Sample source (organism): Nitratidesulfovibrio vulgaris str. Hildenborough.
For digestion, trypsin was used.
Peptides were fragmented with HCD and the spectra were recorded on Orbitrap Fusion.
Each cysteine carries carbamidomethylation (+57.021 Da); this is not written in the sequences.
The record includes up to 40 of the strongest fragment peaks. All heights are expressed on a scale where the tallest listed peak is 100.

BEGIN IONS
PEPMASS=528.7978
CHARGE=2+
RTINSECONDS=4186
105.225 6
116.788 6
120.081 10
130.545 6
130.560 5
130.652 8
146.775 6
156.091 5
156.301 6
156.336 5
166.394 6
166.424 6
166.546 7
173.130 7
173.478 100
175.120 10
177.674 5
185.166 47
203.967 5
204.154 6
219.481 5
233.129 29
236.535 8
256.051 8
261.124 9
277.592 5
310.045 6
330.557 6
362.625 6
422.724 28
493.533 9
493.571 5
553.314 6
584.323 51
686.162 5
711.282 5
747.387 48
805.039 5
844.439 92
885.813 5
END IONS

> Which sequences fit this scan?
- VIPYFYVR: 0.95

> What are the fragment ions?
120.081: immonium F
175.120: y1
185.166: a2
233.129: int(PY-CO)
261.124: int(PY)
422.724: y6++
584.323: y4
747.387: y5
844.439: y6